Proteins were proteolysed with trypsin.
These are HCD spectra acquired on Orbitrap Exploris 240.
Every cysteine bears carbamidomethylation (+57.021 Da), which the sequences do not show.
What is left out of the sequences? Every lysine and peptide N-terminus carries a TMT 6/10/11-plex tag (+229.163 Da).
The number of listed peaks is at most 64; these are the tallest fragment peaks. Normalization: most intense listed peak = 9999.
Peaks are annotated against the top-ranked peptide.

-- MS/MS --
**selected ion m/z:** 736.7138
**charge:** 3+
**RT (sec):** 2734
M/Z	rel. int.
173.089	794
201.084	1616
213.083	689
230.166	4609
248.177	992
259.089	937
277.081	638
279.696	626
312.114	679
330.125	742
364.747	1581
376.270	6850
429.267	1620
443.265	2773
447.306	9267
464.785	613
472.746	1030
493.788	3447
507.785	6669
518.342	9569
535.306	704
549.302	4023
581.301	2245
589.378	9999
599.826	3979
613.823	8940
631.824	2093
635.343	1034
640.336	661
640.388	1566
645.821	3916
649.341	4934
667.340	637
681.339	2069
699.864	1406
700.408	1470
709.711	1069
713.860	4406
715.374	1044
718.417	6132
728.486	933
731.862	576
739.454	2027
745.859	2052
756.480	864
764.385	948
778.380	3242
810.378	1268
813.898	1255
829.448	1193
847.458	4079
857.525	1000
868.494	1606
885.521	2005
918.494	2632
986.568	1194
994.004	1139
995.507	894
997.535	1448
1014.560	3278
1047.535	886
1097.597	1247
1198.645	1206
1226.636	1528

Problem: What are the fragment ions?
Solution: y1 +K at 376.27, y2 +A at 447.31, y3 +A at 518.34, y4 +A at 589.38, y5 +E at 718.42, y6 +E at 847.46, y7 +A at 918.49, y8 +E at 1047.54, b5 at 756.48, b6 +E at 885.52, b6^2 at 443.27, b7 +E at 1014.56, b7^2 at 507.79, b8^2 +M(ox) at 581.30, b9^2 +E at 645.82, b10^2 +A at 681.34, b11^2 +E at 745.86, b12^2 +E at 810.38, y5-H2O at 700.41, y6-H2O at 829.45, b4-NH3 at 640.39, b5-NH3 at 739.45, b6-NH3 at 868.49, b7-NH3 at 997.54, b8-CH4SO at 1097.60, b9-CH4SO at 1226.64, a5 at 728.49, a6 at 857.53, a7 at 986.57, precursor-CH4SO^3 at 715.37, int. EA-CO at 173.09, int. EA at 201.08, int. EE at 259.09, int. EM(ox) at 277.08, int. EAE-H2O at 312.11, int. EAE at 330.13, cleaved tag at 230.17

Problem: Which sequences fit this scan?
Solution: LRSAVEEM(ox)EAEEAAAK
Confidence: secure

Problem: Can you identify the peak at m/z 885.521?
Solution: mz=885.521; ion=b6; description=the first 6 residues (LRSAVE), charge 1+